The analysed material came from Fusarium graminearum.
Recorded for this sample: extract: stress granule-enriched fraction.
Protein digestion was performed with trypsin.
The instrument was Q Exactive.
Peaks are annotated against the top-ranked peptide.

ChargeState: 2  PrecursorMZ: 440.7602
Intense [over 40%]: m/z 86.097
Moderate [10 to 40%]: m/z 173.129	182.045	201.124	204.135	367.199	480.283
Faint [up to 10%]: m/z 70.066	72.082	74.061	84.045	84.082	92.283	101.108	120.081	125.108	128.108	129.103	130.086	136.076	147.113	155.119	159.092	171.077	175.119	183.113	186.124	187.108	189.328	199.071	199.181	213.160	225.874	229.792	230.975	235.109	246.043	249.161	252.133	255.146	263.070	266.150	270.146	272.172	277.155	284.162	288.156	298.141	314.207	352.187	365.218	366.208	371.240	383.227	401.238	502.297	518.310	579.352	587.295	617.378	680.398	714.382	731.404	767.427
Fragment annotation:
mz,ion
147.11,y_1
204.14,y_2
367.20,y_3
480.28,y_4
579.35,y_5
680.40,y_6
767.43,y_7
201.12,b_2
401.24,b_4
129.10,y_1-H2O
130.09,y_1-NH3
186.12,y_2-H2O
187.11,y_2-NH3
183.11,b_2-H2O
284.16,b_3-H2O
383.23,b_4-H2O
173.13,a_2
213.16,internal VL
249.16,internal LY-CO
270.15,internal STV-H2O
277.16,internal LY
288.16,internal STV
314.21,internal TVL
72.08,Imm-V
74.06,Imm-T
84.08,Imm-K-NH3
86.10,Imm-L/I
101.11,Imm-K
136.08,Imm-Y
Interpretation: LSTVLYGK 99%
Theoretical neutral mass: 879.5066 Da; Bond coverage: 7 of 7; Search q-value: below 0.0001; Order not shown by the fragments: none